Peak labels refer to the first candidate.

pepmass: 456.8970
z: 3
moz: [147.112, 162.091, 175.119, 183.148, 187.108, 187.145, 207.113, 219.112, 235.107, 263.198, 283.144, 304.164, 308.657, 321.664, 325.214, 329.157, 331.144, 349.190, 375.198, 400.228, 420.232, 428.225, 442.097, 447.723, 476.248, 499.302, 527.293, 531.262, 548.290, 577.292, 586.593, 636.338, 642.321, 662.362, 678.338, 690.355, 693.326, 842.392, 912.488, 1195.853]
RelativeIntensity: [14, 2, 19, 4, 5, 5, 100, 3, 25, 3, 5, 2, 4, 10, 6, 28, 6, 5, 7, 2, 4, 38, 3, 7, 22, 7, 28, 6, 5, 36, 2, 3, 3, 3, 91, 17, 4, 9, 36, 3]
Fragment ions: 147.11 [y1 +K]; 349.19 [y3 +MA]; 420.23 [y4 +A]; 548.29 [y5 +Q]; 842.39 [y7 +YM]; 329.16 [b3 +RGD]; 428.23 [b4 +V]; 527.29 [b5 +V]; 690.36 [b6 +Y]; 531.26 [y5-17]; 400.23 [a4]; 499.30 [a5]; 662.36 [a6]; 331.14 [int. MQA]
Best candidate: RGDVVYMQAMAK
Confidence in the match: 99%
Not ruled out: none in contention
Formula: C58H97N17O17S2 | Calculated monoisotopic mass: 1367.6690 Da | Cleavages seen: 8 of 11 | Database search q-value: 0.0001 | Observed mass: 1367.669 Da | Order not fixed by the main ion series: R1-D3, M10-A11

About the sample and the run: The sample is from Caenorhabditis elegans. Experimental condition: material: whole worm lysate, RNA bait pulldown; time: gravid adult; medium: NGM plates with E. coli HB101. Proteins were subjected to digestion with trypsin. Data were collected on Q Exactive. Peaks come from MaxQuant's processed lists, in which most multiply charged fragments are given as 1+.